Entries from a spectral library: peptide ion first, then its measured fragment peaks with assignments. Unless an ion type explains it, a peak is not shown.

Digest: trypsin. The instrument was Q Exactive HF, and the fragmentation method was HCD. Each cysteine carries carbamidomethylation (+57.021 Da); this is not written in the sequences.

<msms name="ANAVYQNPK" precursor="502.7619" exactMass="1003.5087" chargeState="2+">
<mz_values>129.103 130.087 136.076 147.113 158.093 169.061 186.088 212.103 226.155 240.098 243.109 244.166 257.125 292.130 341.183 358.209 406.174 469.242 486.268 649.331 748.399 819.437</mz_values>
<intensity_values>18 11 19 26 19 28 100 18 7 8 7 37 42 16 13 22 9 7 11 72 23 23</intensity_values>
<assignment>"y1-18" "y1-17" "immonium Y" "y1" "a2" "b2-17" "b2" "int. NP" "y2-18" "b3-17" "int. QN" "y2" "b3" "int. YQ" "y3-17" "y3" "int. YQN" "y4-17" "y4" "y5" "y6" "y7"</assignment>
</msms>
Conf.: 99%

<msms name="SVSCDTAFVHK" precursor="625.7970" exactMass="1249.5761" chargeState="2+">
<mz_values>110.072 120.081 129.103 130.086 133.043 147.113 159.113 187.108 248.071 284.173 383.242 530.310 532.748 702.391 817.419 977.443 1064.493</mz_values>
<intensity_values>17 8 9 6 6 14 100 35 8 26 11 10 14 12 13 9 26</intensity_values>
<assignment>"immonium H" "immonium F" "y1-18" "y1-17" "immonium C(cam)" "y1" "a2" "b2" "int. SC" "y2" "y3" "y4" "y9^2" "y6" "y7" "y8" "y9"</assignment>
</msms>
Conf.: 99%